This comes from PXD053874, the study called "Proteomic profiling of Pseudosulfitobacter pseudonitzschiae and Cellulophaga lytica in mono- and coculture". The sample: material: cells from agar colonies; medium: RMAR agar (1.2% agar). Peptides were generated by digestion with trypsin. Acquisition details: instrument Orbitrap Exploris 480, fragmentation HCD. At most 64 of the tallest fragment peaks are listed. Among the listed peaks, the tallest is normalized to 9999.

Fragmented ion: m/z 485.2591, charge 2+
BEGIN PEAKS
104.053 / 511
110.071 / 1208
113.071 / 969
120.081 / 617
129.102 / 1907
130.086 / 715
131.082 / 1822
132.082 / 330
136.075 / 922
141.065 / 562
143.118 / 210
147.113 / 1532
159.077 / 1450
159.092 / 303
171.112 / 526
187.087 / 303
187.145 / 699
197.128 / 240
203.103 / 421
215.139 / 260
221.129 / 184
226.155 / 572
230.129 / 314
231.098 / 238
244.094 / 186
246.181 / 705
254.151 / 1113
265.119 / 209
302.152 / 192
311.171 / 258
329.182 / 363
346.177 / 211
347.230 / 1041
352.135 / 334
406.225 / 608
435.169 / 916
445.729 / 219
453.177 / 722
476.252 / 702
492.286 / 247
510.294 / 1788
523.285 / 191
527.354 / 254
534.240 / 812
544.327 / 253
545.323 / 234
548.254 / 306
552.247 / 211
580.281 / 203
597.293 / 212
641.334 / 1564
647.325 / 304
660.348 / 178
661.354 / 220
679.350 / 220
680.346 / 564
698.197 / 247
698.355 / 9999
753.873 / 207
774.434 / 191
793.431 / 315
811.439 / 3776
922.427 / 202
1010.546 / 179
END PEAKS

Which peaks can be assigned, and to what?
147.113 [y1]; 246.181 [y2]; 347.230 [y3]; 510.294 [y4]; 641.334 [y5]; 698.355 [y6]; 811.439 [y7]; 406.225 [y7(2+)]; 159.077 [b2]; 329.182 [b4]; 129.102 [y1-H2O]; 130.086 [y1-NH3]; 492.286 [y4-H2O]; 680.346 [y6-H2O]; 793.431 [y7-H2O]; 141.065 [b2-H2O]; 254.151 [b3-H2O]; 311.171 [b4-H2O]; 131.082 [a2]; 476.252 [precursor-H2O(2+)]; 143.118 [int(LG-CO)]; 171.112 [int(LG)]; 187.145 [int(TL-CO)]; 197.128 [int(TL-H2O)]; 215.139 [int(TL)]; 265.119 [int(YT)]; 302.152 [int(LGM)]; 352.135 [int(GMY)]; 104.053 [imm. M]; 136.075 [imm. Y]

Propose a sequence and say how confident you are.
GTLGMYTVK, probability 99%
Further peaks fit a co-eluting peptide: HSNIAGVIHFAASK, charge 3, m/z 484.60; its peaks: 523.285 [y5]; 580.281 [b6]; 660.348 [y6]; 679.350 [b7]